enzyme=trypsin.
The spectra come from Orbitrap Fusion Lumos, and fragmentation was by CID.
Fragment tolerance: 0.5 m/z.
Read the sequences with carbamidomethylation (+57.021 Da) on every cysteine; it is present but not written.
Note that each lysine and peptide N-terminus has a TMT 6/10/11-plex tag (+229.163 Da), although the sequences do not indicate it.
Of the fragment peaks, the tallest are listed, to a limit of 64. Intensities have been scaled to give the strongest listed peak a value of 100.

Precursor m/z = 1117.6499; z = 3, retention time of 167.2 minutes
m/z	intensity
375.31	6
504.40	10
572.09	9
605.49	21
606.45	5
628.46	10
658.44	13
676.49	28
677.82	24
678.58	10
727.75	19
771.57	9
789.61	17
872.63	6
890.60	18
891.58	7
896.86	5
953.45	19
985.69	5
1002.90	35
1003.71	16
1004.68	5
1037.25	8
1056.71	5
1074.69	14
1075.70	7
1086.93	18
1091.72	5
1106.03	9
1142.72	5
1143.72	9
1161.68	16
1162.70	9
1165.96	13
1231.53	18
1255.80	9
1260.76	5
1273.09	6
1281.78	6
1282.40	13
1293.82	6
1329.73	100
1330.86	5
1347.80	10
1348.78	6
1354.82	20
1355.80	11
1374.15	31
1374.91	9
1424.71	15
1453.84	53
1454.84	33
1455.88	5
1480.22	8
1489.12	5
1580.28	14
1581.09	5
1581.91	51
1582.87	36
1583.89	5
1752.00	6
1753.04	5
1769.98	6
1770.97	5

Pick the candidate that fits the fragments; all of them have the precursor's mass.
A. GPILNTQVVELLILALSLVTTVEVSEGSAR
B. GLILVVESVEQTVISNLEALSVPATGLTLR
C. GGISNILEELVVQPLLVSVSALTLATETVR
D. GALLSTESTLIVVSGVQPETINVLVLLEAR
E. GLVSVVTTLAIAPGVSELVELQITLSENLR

C; GGISNILEELVVQPLLVSVSALTLATETVR.

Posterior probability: 0.99
Marked peaks: y3 at 375.31, y4 at 504.40, b9++ at 572.09, y5 at 605.49, y5 M+1 at 606.45, b10++ at 628.46, b5 at 658.44, y6 at 676.49, b12++ at 727.75, y7 at 789.61, y8-H2O at 872.63, y8 at 890.60, y8 M+1 at 891.58, b15++ at 896.86, b16++ at 953.45, b17++ at 1002.90, b18-H2O++ at 1037.25, y10-H2O at 1056.71, y10 at 1074.69, y10 M+1 at 1075.70, b19-H2O++ at 1086.93, b9 at 1142.72, y11-H2O at 1143.72, y11 at 1161.68, y11 M+1 at 1162.70, b21-H2O++ at 1165.96, b22++ at 1231.53, b10 at 1255.80, y12 at 1260.76, b23-H2O++ at 1273.09, b24-H2O++ or y13-H2O at 1329.73, y13 at 1347.80, y13 M+1 at 1348.78, b11 at 1354.82, b11 M+1 at 1355.80, b25++ at 1374.15, b26++ at 1424.71, b12 at 1453.84, b12 M+1 at 1454.84, b27-H2O++ at 1480.22, b27++ at 1489.12, b29-H2O++ at 1580.28, b13 at 1581.91, b13 M+1 at 1582.87, y17-H2O at 1752.00, y17-H2O M+1 at 1753.04, y17 at 1769.98, y17 M+1 at 1770.97